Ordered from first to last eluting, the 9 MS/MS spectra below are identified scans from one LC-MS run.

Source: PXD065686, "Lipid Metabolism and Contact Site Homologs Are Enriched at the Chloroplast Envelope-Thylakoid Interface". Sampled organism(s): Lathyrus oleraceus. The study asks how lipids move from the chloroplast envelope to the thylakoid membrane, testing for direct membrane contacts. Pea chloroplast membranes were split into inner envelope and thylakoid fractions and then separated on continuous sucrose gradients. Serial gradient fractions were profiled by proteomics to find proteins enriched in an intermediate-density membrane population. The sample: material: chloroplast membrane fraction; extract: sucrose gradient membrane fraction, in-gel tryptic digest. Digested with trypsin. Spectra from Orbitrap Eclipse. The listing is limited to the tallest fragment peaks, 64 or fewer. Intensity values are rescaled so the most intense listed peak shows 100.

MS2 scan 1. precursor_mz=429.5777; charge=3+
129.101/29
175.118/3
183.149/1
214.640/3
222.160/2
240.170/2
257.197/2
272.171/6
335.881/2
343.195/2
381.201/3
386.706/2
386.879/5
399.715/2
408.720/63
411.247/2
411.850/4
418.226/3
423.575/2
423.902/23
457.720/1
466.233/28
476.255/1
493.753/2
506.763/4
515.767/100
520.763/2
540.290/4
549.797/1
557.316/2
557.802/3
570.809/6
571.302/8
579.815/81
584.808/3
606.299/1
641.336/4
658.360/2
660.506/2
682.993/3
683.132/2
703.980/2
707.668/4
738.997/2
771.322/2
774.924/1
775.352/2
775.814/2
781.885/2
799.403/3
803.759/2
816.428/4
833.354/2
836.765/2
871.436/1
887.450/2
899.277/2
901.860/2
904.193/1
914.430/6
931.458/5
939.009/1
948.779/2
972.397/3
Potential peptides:
* KKVDGTTERPR	0.99
PTMs: none; Mass error: +0.8 ppm
Fragment ions:
129.101/29 [b2++]
175.118/3 [y1]
183.149/1 [n/a]
214.640/3 [y3++]
222.160/2 [n/a]
240.170/2 [b2-NH3]
257.197/2 [b2]
272.171/6 [y2]
335.881/2 [n/a]
343.195/2 [internal KVD]
381.201/3 [n/a]
386.706/2 [n/a]
386.879/5 [y10+++]
399.715/2 [y7-H2O++]
408.720/63 [y7++]
411.247/2 [y3-NH3]
411.850/4 [n/a]
418.226/3 [n/a]
423.575/2 [precursor-H2O+++]
423.902/23 [precursor-NH3+++]
457.720/1 [y8-NH3++]
466.233/28 [y8++]
476.255/1 [n/a]
493.753/2 [n/a]
506.763/4 [y9-H2O++]
515.767/100 [y9++]
520.763/2 [n/a]
540.290/4 [y4-NH3]
549.797/1 [n/a]
557.316/2 [y4]
557.802/3 [n/a]
570.809/6 [y10-H2O++]
571.302/8 [y10-NH3++]
579.815/81 [y10++]
584.808/3 [n/a]
606.299/1 [n/a]
641.336/4 [y5-NH3]
658.360/2 [y5]
660.506/2 [n/a]
682.993/3 [n/a]
683.132/2 [n/a]
703.980/2 [n/a]
707.668/4 [n/a]
738.997/2 [n/a]
771.322/2 [n/a]
774.924/1 [n/a]
775.352/2 [n/a]
775.814/2 [n/a]
781.885/2 [n/a]
799.403/3 [y7-NH3]
803.759/2 [n/a]
816.428/4 [y7]
833.354/2 [n/a]
836.765/2 [n/a]
871.436/1 [n/a]
887.450/2 [n/a]
899.277/2 [n/a]
901.860/2 [n/a]
904.193/1 [n/a]
914.430/6 [y8-NH3]
931.458/5 [y8]
939.009/1 [n/a]
948.779/2 [n/a]
972.397/3 [n/a]

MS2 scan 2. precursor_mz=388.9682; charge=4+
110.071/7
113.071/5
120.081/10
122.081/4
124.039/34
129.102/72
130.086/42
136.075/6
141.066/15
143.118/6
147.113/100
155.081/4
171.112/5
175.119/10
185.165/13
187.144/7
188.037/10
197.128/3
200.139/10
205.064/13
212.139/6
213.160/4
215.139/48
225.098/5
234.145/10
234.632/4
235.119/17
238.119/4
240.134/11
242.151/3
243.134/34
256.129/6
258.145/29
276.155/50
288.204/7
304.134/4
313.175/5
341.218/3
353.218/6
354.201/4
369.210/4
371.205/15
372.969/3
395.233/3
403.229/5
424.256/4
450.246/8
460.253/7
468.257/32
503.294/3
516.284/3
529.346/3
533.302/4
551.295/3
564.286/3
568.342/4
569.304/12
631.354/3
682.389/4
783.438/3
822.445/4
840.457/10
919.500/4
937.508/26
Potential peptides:
* GM[+15.9949]VLAKPGTITPHSK	0.99
PTMs: oxidation on M2; Mass error: -0.4 ppm
Fragment ions:
110.071/7 [imm. H]
113.071/5 [n/a]
120.081/10 [n/a]
122.081/4 [n/a]
124.039/34 [n/a]
129.102/72 [y1-H2O]
130.086/42 [y1-NH3]
136.075/6 [n/a]
141.066/15 [b2-CH4SO]
143.118/6 [n/a]
147.113/100 [y1]
155.081/4 [internal PG]
171.112/5 [n/a]
175.119/10 [n/a]
185.165/13 [internal VL-CO]
187.144/7 [internal TI-CO]
188.037/10 [n/a]
197.128/3 [internal TI-H2O]
200.139/10 [internal AK]
205.064/13 [b2]
212.139/6 [n/a]
213.160/4 [internal VL]
215.139/48 [internal TI]
225.098/5 [internal HS]
234.145/10 [y2]
234.632/4 [y4++]
235.119/17 [internal PH]
238.119/4 [internal PGT-H2O]
240.134/11 [b3-CH4SO]
242.151/3 [n/a]
243.134/34 [n/a]
256.129/6 [internal PGT]
258.145/29 [n/a]
276.155/50 [n/a]
288.204/7 [n/a]
304.134/4 [b3]
313.175/5 [y9+++]
341.218/3 [n/a]
353.218/6 [b4-CH4SO]
354.201/4 [n/a]
369.210/4 [internal PGTI]
371.205/15 [y3]
372.969/3 [precursor-CH4SO++++]
395.233/3 [n/a]
403.229/5 [n/a]
424.256/4 [b5-CH4SO]
450.246/8 [y4-H2O]
460.253/7 [y9-H2O++]
468.257/32 [y4]
503.294/3 [n/a]
516.284/3 [n/a]
529.346/3 [n/a]
533.302/4 [y10++]
551.295/3 [y5-H2O]
564.286/3 [n/a]
568.342/4 [n/a]
569.304/12 [y5]
631.354/3 [n/a]
682.389/4 [y6]
783.438/3 [y7]
822.445/4 [y8-H2O]
840.457/10 [y8]
919.500/4 [y9-H2O]
937.508/26 [y9]

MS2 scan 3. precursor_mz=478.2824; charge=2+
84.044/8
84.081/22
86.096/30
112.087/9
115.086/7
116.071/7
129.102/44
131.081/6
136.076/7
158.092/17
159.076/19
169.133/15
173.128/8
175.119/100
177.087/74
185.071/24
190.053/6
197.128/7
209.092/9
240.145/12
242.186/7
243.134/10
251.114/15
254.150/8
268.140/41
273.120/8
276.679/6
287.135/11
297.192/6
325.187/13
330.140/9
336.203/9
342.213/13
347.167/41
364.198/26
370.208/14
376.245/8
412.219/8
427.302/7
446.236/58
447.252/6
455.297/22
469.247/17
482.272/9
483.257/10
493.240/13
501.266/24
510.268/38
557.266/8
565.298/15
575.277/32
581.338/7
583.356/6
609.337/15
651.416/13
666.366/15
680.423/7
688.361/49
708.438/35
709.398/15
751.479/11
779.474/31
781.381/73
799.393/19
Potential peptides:
* LKGGVPVGASA	0.99
PTMs: none; Mass error: +0.4 ppm
Fragment ions:
84.044/8 [n/a]
84.081/22 [imm. K-NH3]
86.096/30 [imm. L/I]
112.087/9 [n/a]
115.086/7 [n/a]
116.071/7 [n/a]
129.102/44 [n/a]
131.081/6 [n/a]
136.076/7 [n/a]
158.092/17 [n/a]
159.076/19 [y2-H2O]
169.133/15 [n/a]
173.128/8 [n/a]
175.119/100 [n/a]
177.087/74 [y2]
185.071/24 [n/a]
190.053/6 [n/a]
197.128/7 [n/a]
209.092/9 [n/a]
240.145/12 [n/a]
242.186/7 [b2]
243.134/10 [n/a]
251.114/15 [n/a]
254.150/8 [internal GVP]
268.140/41 [n/a]
273.120/8 [n/a]
276.679/6 [b6++]
287.135/11 [y4-H2O]
297.192/6 [n/a]
325.187/13 [internal PVGA]
330.140/9 [n/a]
336.203/9 [n/a]
342.213/13 [internal KGGV]
347.167/41 [n/a]
364.198/26 [n/a]
370.208/14 [n/a]
376.245/8 [n/a]
412.219/8 [internal PVGAS]
427.302/7 [a5]
446.236/58 [n/a]
447.252/6 [n/a]
455.297/22 [b5]
469.247/17 [n/a]
482.272/9 [n/a]
483.257/10 [y6-H2O]
493.240/13 [n/a]
501.266/24 [y6]
510.268/38 [n/a]
557.266/8 [n/a]
565.298/15 [n/a]
575.277/32 [n/a]
581.338/7 [n/a]
583.356/6 [n/a]
609.337/15 [n/a]
651.416/13 [b7]
666.366/15 [n/a]
680.423/7 [n/a]
688.361/49 [n/a]
708.438/35 [b8]
709.398/15 [n/a]
751.479/11 [a9]
779.474/31 [b9]
781.381/73 [n/a]
799.393/19 [n/a]

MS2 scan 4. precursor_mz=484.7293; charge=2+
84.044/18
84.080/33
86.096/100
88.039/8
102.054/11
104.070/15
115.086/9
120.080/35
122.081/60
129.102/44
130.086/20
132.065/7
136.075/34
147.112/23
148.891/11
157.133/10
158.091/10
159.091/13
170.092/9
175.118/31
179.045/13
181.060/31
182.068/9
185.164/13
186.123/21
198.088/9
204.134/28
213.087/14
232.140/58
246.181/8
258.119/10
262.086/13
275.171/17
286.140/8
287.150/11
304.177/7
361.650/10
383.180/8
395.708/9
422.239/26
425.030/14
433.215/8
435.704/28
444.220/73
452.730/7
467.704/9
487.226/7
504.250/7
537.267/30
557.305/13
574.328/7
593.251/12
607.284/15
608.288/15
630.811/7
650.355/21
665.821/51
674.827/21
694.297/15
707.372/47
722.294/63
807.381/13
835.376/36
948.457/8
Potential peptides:
* NM[+15.9949]GLDFAGK	0.99
PTMs: oxidation on M2; Mass error: +0.8 ppm
Fragment ions:
84.044/18 [n/a]
84.080/33 [imm. K-NH3]
86.096/100 [imm. L/I]
88.039/8 [imm. D]
102.054/11 [n/a]
104.070/15 [n/a]
115.086/9 [n/a]
120.080/35 [imm. F]
122.081/60 [n/a]
129.102/44 [y1-H2O]
130.086/20 [y1-NH3]
132.065/7 [n/a]
136.075/34 [n/a]
147.112/23 [y1]
148.891/11 [n/a]
157.133/10 [n/a]
158.091/10 [n/a]
159.091/13 [n/a]
170.092/9 [n/a]
175.118/31 [n/a]
179.045/13 [n/a]
181.060/31 [n/a]
182.068/9 [n/a]
185.164/13 [n/a]
186.123/21 [y2-H2O]
198.088/9 [b2-CH4SO]
204.134/28 [y2]
213.087/14 [n/a]
232.140/58 [n/a]
246.181/8 [n/a]
258.119/10 [n/a]
262.086/13 [b2]
275.171/17 [y3]
286.140/8 [internal GLD]
287.150/11 [n/a]
304.177/7 [n/a]
361.650/10 [n/a]
383.180/8 [n/a]
395.708/9 [n/a]
422.239/26 [y4]
425.030/14 [n/a]
433.215/8 [n/a]
435.704/28 [n/a]
444.220/73 [n/a]
452.730/7 [precursor-CH4SO++]
467.704/9 [n/a]
487.226/7 [n/a]
504.250/7 [n/a]
537.267/30 [y5]
557.305/13 [n/a]
574.328/7 [n/a]
593.251/12 [n/a]
607.284/15 [n/a]
608.288/15 [n/a]
630.811/7 [n/a]
650.355/21 [y6]
665.821/51 [n/a]
674.827/21 [n/a]
694.297/15 [n/a]
707.372/47 [y7]
722.294/63 [n/a]
807.381/13 [n/a]
835.376/36 [n/a]
948.457/8 [n/a]

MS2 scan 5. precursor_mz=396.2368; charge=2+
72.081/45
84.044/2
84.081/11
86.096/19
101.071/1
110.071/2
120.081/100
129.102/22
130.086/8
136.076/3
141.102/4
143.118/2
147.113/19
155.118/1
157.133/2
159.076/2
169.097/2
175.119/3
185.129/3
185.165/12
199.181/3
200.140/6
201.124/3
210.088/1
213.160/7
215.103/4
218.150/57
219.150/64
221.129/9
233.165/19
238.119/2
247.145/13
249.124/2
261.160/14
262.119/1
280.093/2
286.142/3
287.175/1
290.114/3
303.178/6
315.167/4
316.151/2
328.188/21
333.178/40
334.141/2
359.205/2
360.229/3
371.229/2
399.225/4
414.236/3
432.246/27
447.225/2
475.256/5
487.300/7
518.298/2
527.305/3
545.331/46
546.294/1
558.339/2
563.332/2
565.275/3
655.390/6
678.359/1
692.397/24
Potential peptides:
* VFLVDAK	0.99
PTMs: none; Mass error: +0.2 ppm
Fragment ions:
72.081/45 [imm. V]
84.044/2 [n/a]
84.081/11 [imm. K-NH3]
86.096/19 [imm. L/I]
101.071/1 [n/a]
110.071/2 [n/a]
120.081/100 [imm. F]
129.102/22 [y1-H2O]
130.086/8 [y1-NH3]
136.076/3 [n/a]
141.102/4 [n/a]
143.118/2 [n/a]
147.113/19 [y1]
155.118/1 [n/a]
157.133/2 [n/a]
159.076/2 [n/a]
169.097/2 [n/a]
175.119/3 [n/a]
185.129/3 [n/a]
185.165/12 [internal LV-CO]
199.181/3 [n/a]
200.140/6 [y2-H2O]
201.124/3 [y2-NH3]
210.088/1 [n/a]
213.160/7 [internal LV]
215.103/4 [internal VD]
218.150/57 [y2]
219.150/64 [a2]
221.129/9 [n/a]
233.165/19 [internal FL-CO]
238.119/2 [n/a]
247.145/13 [b2]
249.124/2 [n/a]
261.160/14 [internal FL]
262.119/1 [n/a]
280.093/2 [n/a]
286.142/3 [internal VDA]
287.175/1 [n/a]
290.114/3 [n/a]
303.178/6 [n/a]
315.167/4 [y3-H2O]
316.151/2 [y3-NH3]
328.188/21 [internal LVD]
333.178/40 [y3]
334.141/2 [n/a]
359.205/2 [n/a]
360.229/3 [b3]
371.229/2 [n/a]
399.225/4 [internal LVDA]
414.236/3 [y4-H2O]
432.246/27 [y4]
447.225/2 [n/a]
475.256/5 [internal FLVD]
487.300/7 [n/a]
518.298/2 [n/a]
527.305/3 [n/a]
545.331/46 [y5]
546.294/1 [n/a]
558.339/2 [n/a]
563.332/2 [n/a]
565.275/3 [n/a]
655.390/6 [n/a]
678.359/1 [n/a]
692.397/24 [y6]

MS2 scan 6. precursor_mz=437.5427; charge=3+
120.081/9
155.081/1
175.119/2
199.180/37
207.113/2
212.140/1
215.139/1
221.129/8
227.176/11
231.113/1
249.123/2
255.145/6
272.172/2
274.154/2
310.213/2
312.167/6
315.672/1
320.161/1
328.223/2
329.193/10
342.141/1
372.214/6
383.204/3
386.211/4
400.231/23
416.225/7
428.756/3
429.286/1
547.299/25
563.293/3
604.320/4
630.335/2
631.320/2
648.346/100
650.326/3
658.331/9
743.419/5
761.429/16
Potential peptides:
* NSSAPGFSFGSPR	0.85
* something unlisted	0.15
PTMs: none; Mass error: +0.9 ppm
Fragment ions:
120.081/9 [imm. F]
155.081/1 [n/a]
175.119/2 [y1]
199.180/37 [n/a]
207.113/2 [n/a]
212.140/1 [n/a]
215.139/1 [n/a]
221.129/8 [n/a]
227.176/11 [n/a]
231.113/1 [n/a]
249.123/2 [n/a]
255.145/6 [y2-NH3]
272.172/2 [y2]
274.154/2 [n/a]
310.213/2 [n/a]
312.167/6 [n/a]
315.672/1 [n/a]
320.161/1 [n/a]
328.223/2 [n/a]
329.193/10 [n/a]
342.141/1 [b4-H2O]
372.214/6 [n/a]
383.204/3 [n/a]
386.211/4 [n/a]
400.231/23 [n/a]
416.225/7 [y4]
428.756/3 [n/a]
429.286/1 [n/a]
547.299/25 [n/a]
563.293/3 [y5]
604.320/4 [n/a]
630.335/2 [n/a]
631.320/2 [n/a]
648.346/100 [n/a]
650.326/3 [y6]
658.331/9 [n/a]
743.419/5 [n/a]
761.429/16 [n/a]
Probably co-isolated: LLTFAGPR, 2+, precursor 437.76. Ions: 227.176 b2, 328.223 b3, 329.193 y3, 400.231 y4, 547.299 y5, 648.346 y6, 761.429 y7

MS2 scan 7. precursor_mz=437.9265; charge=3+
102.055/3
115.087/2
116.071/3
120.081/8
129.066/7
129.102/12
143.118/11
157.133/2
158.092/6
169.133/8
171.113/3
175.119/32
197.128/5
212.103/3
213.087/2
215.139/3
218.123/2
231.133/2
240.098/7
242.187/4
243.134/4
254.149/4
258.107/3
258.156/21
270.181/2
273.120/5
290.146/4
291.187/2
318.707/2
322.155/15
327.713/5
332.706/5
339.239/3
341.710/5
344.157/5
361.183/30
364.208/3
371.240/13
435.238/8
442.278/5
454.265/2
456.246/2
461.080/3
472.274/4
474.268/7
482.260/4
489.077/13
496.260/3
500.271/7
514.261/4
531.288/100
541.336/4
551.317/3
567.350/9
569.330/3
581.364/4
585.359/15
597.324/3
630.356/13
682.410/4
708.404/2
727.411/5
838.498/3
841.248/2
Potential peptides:
* LKLETPVGIADR	0.98
PTMs: none; Mass error: +1.4 ppm
Fragment ions:
102.055/3 [imm. E]
115.087/2 [n/a]
116.071/3 [n/a]
120.081/8 [n/a]
129.066/7 [n/a]
129.102/12 [n/a]
143.118/11 [internal GI-CO]
157.133/2 [n/a]
158.092/6 [y1-NH3]
169.133/8 [b3-H2O++]
171.113/3 [internal GI]
175.119/32 [y1]
197.128/5 [internal PV]
212.103/3 [n/a]
213.087/2 [n/a]
215.139/3 [internal LE-CO]
218.123/2 [n/a]
231.133/2 [n/a]
240.098/7 [n/a]
242.187/4 [b2]
243.134/4 [internal LE]
254.149/4 [internal PVG]
258.107/3 [n/a]
258.156/21 [n/a]
270.181/2 [internal VGI]
273.120/5 [y2-NH3]
290.146/4 [y2]
291.187/2 [n/a]
318.707/2 [n/a]
322.155/15 [n/a]
327.713/5 [n/a]
332.706/5 [b6-H2O++]
339.239/3 [n/a]
341.710/5 [b6++]
344.157/5 [y3-NH3]
361.183/30 [y3]
364.208/3 [y7++]
371.240/13 [n/a]
435.238/8 [n/a]
442.278/5 [n/a]
454.265/2 [n/a]
456.246/2 [n/a]
461.080/3 [n/a]
472.274/4 [internal KLET]
474.268/7 [y4]
482.260/4 [n/a]
489.077/13 [n/a]
496.260/3 [n/a]
500.271/7 [n/a]
514.261/4 [y5-NH3]
531.288/100 [y5]
541.336/4 [n/a]
551.317/3 [n/a]
567.350/9 [b5-H2O]
569.330/3 [b11++]
581.364/4 [n/a]
585.359/15 [b5]
597.324/3 [n/a]
630.356/13 [y6]
682.410/4 [b6]
708.404/2 [n/a]
727.411/5 [y7]
838.498/3 [b8]
841.248/2 [n/a]

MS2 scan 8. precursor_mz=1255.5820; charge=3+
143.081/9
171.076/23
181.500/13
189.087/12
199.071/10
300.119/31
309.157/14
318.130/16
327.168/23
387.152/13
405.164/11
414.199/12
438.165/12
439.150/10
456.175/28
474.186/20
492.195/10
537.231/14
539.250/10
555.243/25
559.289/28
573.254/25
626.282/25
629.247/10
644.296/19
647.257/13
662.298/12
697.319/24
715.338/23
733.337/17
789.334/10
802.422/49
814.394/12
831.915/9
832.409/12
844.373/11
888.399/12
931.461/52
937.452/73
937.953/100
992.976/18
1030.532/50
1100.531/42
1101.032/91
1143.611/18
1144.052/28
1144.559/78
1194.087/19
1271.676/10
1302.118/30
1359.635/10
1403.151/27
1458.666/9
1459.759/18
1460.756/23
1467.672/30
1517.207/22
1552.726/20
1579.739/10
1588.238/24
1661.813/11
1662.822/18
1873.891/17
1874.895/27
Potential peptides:
* STESSVAAVESDSEVSPTQPDSDSTQIVESRPWEK	0.99
PTMs: none; Mass error: +1.5 ppm
Fragment ions:
143.081/9 [internal AA]
171.076/23 [b2-H2O]
181.500/13 [n/a]
189.087/12 [b2]
199.071/10 [n/a]
300.119/31 [b3-H2O]
309.157/14 [internal PTQ-H2O]
318.130/16 [b3]
327.168/23 [internal PTQ]
387.152/13 [b4-H2O]
405.164/11 [b4]
414.199/12 [internal SPTQ]
438.165/12 [n/a]
439.150/10 [n/a]
456.175/28 [n/a]
474.186/20 [b5-H2O]
492.195/10 [b5]
537.231/14 [n/a]
539.250/10 [internal PTQPD]
555.243/25 [n/a]
559.289/28 [y4]
573.254/25 [b6-H2O]
626.282/25 [internal PTQPDS]
629.247/10 [n/a]
644.296/19 [b7-H2O]
647.257/13 [n/a]
662.298/12 [b7]
697.319/24 [n/a]
715.338/23 [n/a]
733.337/17 [b8]
789.334/10 [n/a]
802.422/49 [y6]
814.394/12 [b9-H2O]
831.915/9 [n/a]
832.409/12 [b9]
844.373/11 [n/a]
888.399/12 [n/a]
931.461/52 [y7]
937.452/73 [y16++]
937.953/100 [y16++ iso1]
992.976/18 [y17-NH3++]
1030.532/50 [y8]
1100.531/42 [y19++]
1101.032/91 [y19++ iso1]
1143.611/18 [y9]
1144.052/28 [y20++]
1144.559/78 [n/a]
1194.087/19 [n/a]
1271.676/10 [y10]
1302.118/30 [n/a]
1359.635/10 [n/a]
1403.151/27 [n/a]
1458.666/9 [y26-NH3++]
1459.759/18 [y12]
1460.756/23 [y12 iso1]
1467.672/30 [n/a]
1517.207/22 [n/a]
1552.726/20 [n/a]
1579.739/10 [n/a]
1588.238/24 [n/a]
1661.813/11 [y14]
1662.822/18 [y14 iso1]
1873.891/17 [y16]
1874.895/27 [y16 iso1]

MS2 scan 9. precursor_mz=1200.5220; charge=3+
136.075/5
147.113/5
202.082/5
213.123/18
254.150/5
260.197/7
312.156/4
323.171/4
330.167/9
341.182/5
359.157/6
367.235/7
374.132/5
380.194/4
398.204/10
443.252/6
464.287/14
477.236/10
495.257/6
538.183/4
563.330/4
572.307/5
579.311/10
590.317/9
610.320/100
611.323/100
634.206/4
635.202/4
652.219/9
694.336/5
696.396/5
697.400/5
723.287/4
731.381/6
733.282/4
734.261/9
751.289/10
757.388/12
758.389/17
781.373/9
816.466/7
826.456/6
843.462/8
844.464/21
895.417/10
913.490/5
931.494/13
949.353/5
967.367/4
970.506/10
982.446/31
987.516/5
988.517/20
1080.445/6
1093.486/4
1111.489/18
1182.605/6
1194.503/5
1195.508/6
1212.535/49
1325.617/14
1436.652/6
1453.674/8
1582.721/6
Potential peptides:
* NSGDYDVSELTDNYSQQTEQITESNSDDGFLK	0.99
PTMs: none; Mass error: +2.7 ppm
Fragment ions:
136.075/5 [imm. Y]
147.113/5 [y1]
202.082/5 [b2]
213.123/18 [n/a]
254.150/5 [n/a]
260.197/7 [y2]
312.156/4 [internal SEL-H2O]
323.171/4 [n/a]
330.167/9 [internal SEL]
341.182/5 [n/a]
359.157/6 [internal QTE]
367.235/7 [n/a]
374.132/5 [b4]
380.194/4 [n/a]
398.204/10 [n/a]
443.252/6 [n/a]
464.287/14 [y4]
477.236/10 [n/a]
495.257/6 [n/a]
538.183/4 [n/a]
563.330/4 [n/a]
572.307/5 [n/a]
579.311/10 [y5]
590.317/9 [n/a]
610.320/100 [n/a]
611.323/100 [n/a]
634.206/4 [b6-H2O]
635.202/4 [n/a]
652.219/9 [b6]
694.336/5 [y6]
696.396/5 [n/a]
697.400/5 [n/a]
723.287/4 [n/a]
731.381/6 [n/a]
733.282/4 [b7-H2O]
734.261/9 [b7-NH3]
751.289/10 [b7]
757.388/12 [n/a]
758.389/17 [n/a]
781.373/9 [y7]
816.466/7 [n/a]
826.456/6 [n/a]
843.462/8 [n/a]
844.464/21 [n/a]
895.417/10 [y8]
913.490/5 [n/a]
931.494/13 [n/a]
949.353/5 [b9-H2O]
967.367/4 [b9]
970.506/10 [n/a]
982.446/31 [y9]
987.516/5 [n/a]
988.517/20 [n/a]
1080.445/6 [b10]
1093.486/4 [y10-H2O]
1111.489/18 [y10]
1182.605/6 [n/a]
1194.503/5 [precursor-H2O+++]
1195.508/6 [y11-NH3]
1212.535/49 [y11]
1325.617/14 [y12]
1436.652/6 [y13-NH3]
1453.674/8 [y13]
1582.721/6 [y14]